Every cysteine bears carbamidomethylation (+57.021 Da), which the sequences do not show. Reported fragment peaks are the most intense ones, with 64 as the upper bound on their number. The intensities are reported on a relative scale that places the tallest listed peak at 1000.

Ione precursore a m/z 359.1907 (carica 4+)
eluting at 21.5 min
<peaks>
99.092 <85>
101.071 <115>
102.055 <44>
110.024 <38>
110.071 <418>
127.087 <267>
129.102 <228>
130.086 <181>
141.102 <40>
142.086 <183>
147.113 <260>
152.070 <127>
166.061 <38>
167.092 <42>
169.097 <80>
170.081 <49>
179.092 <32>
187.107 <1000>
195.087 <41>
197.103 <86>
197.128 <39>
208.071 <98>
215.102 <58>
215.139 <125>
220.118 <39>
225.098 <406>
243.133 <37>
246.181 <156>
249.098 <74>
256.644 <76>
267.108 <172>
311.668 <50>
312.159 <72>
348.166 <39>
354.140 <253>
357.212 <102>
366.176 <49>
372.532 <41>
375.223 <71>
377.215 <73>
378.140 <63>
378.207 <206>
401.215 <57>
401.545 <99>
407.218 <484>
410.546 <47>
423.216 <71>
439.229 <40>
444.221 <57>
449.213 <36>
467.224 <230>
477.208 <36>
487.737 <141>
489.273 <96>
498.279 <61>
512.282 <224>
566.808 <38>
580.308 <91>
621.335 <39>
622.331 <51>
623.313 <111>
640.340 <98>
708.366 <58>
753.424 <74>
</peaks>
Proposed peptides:
1. DVSHEIIQHEVK - 0.99
Modifications: none
Chemical formula: C62H100N18O21
Calculated mass: 1432.7310 Da
Intensity explained: 74%
Backbone bonds with an ion: 9 of 11
Species: Homo sapiens
Neutral mass: 1432.734 Da
Residues whose order the peaks leave open: D1-V2, E5-I6
Peak annotations:
<peaks>
99.092 <85> (unknown)
101.071 <115> (Q immonium)
102.055 <44> (E immonium)
110.024 <38> (unknown)
110.071 <418> (H immonium)
127.087 <267> (unknown)
129.102 <228> (y1-H2O)
130.086 <181> (y1-NH3)
141.102 <40> (unknown)
142.086 <183> (unknown)
147.113 <260> (y1)
152.070 <127> (unknown)
166.061 <38> (unknown)
167.092 <42> (unknown)
169.097 <80> (unknown)
170.081 <49> (unknown)
179.092 <32> (unknown)
187.107 <1000> (a2)
195.087 <41> (unknown)
197.103 <86> (int(SH-CO))
197.128 <39> (unknown)
208.071 <98> (unknown)
215.102 <58> (b2)
215.139 <125> (int(EI-CO))
220.118 <39> (unknown)
225.098 <406> (int(SH))
243.133 <37> (int(EI))
246.181 <156> (y2)
249.098 <74> (int(HE-H2O))
256.644 <76> (y4 2+)
267.108 <172> (int(HE))
311.668 <50> (y5-H2O 2+)
312.159 <72> (y5-NH3 2+)
348.166 <39> (int(HEV-H2O))
354.140 <253> (int(SHE))
357.212 <102> (y3-H2O)
366.176 <49> (int(HEV))
372.532 <41> (unknown)
375.223 <71> (y3)
377.215 <73> (y6 2+)
378.140 <63> (unknown)
378.207 <206> (y9 3+)
401.215 <57> (unknown)
401.545 <99> (unknown)
407.218 <484> (y10 3+)
410.546 <47> (unknown)
423.216 <71> (unknown)
439.229 <40> (unknown)
444.221 <57> (unknown)
449.213 <36> (unknown)
467.224 <230> (int(SHEI))
477.208 <36> (unknown)
487.737 <141> (unknown)
489.273 <96> (y8-H2O 2+)
498.279 <61> (y8 2+)
512.282 <224> (y4)
566.808 <38> (y9 2+)
580.308 <91> (unknown)
621.335 <39> (unknown)
622.331 <51> (y5-H2O)
623.313 <111> (y5-NH3)
640.340 <98> (y5)
708.366 <58> (unknown)
753.424 <74> (y6)
</peaks>

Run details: Sample: Homo sapiens. Experimental condition: strain: HEK293T; material: cells. The digest was prepared with trypsin. Peptide fragmentation: HCD.